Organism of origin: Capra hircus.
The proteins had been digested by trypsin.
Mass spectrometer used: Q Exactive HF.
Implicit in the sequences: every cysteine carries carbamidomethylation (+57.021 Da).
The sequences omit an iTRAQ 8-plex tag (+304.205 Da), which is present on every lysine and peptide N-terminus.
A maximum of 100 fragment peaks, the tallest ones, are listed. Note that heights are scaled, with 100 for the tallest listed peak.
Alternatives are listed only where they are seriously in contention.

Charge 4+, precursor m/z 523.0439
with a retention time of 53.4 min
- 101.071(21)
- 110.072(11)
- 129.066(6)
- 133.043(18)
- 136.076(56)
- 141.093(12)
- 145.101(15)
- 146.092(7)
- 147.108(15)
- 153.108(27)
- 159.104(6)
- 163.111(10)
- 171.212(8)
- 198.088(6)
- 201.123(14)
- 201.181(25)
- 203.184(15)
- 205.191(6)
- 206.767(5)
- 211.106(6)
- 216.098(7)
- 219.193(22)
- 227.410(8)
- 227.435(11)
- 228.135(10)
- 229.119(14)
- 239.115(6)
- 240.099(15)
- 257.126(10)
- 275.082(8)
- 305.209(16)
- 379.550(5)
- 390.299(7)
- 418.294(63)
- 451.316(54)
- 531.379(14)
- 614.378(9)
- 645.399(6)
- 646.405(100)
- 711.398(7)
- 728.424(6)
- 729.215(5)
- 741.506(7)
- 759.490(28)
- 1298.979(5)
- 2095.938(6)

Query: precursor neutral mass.
The calculation (m/z − 1.00728) × 4 returns 2088.146 Da.

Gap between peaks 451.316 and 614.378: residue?
They sit 163.062 apart, and that matches tyrosine (Y) (residue mass 163.063).

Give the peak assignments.
451.316 (y1) | 614.378 (y2) | 728.424 (y3) | 418.294 (b1) | 531.379 (b2) | 646.405 (b3) | 759.490 (b4) | 711.398 (y3-NH3) | 390.299 (a1) | 198.088 (internal QS-H2O) | 201.123 (internal LD-CO) | 216.098 (internal QS) | 228.135 (internal VQ) | 229.119 (internal LD) | 257.126 (internal QQ) | 275.082 (internal CN) | 101.071 (imm. Q) | 133.043 (imm. C(cam)) | 136.076 (imm. Y) | 305.209 (intact tag)

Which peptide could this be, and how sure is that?
1. LLDLVQQSCNYK	99%